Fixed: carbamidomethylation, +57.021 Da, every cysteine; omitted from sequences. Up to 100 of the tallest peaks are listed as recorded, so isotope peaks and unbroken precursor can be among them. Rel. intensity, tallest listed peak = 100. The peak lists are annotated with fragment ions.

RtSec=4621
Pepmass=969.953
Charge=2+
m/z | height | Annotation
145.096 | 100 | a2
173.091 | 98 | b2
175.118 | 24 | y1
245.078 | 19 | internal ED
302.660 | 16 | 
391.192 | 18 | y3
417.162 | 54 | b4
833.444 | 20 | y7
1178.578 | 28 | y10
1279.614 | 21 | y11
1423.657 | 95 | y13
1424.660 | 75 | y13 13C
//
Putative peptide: TAEDVGSTTEDMLVVSER
Probability: 0.90
Theoretical neutral mass: 1937.8888 Da | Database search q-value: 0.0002 | Measured neutral mass: 1937.891 Da | Residues the ladder does not order: T1-A2, E3-D4, G6-S7, T9-D11, M12-V15, S16-E17

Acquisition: organism=Microbacterium sp. LEw-1055. The sample: strain: Viu22. Protein digestion was performed with trypsin. The experiment used Q Exactive HF as its mass spectrometer.